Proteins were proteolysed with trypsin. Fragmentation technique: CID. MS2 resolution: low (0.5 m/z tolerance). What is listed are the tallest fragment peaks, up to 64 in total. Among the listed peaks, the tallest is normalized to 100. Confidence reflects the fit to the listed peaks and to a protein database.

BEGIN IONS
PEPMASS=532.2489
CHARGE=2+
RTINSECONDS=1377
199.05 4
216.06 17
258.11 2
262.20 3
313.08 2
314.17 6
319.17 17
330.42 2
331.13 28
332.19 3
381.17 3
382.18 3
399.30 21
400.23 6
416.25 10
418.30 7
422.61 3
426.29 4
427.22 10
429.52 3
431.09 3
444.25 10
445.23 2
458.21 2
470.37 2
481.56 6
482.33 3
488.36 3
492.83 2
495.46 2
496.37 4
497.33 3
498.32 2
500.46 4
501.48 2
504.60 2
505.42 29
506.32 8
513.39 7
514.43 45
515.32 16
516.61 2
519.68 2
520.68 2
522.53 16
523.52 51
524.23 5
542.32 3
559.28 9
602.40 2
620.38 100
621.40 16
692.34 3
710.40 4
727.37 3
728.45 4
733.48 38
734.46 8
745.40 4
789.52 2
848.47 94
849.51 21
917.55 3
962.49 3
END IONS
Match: TNDIDSVGDK - 99%
PTMs: none; Molecular formula: C42H70N12O20; Monoisotopic mass: 1062.4829 Da; Error: +0.3 ppm; Intensity explained: 73%; Cleavages seen: 9 of 9; Source protein: Alanine--tRNA ligase (alaS, A0A1M5ZIY5); Species: Butyrivibrio fibrisolvens; Order not fixed by the main ion series: none
Fragment annotation: 262.20: y2 | 319.17: y3 | 418.30: y4 | 505.42: y5 | 620.38: y6 | 733.48: y7 | 848.47: y8 | 962.49: y9 | 216.06: b2 | 331.13: b3 | 444.25: b4 | 559.28: b5 | 745.40: b7 | 917.55: b9 | 488.36: y5-17 | 602.40: y6-18 | 199.05: b2-17 | 313.08: b3-18 | 314.17: b3-17 | 426.29: b4-18 | 427.22: b4-17 | 542.32: b5-17 | 727.37: b7-18 | 728.45: b7-17 | 416.25: a4 | 523.52: precursor-18(2+) | 445.23: b4 isotope | 506.32: y5 isotope | 621.40: y6 isotope | 734.46: y7 isotope | 849.51: y8 isotope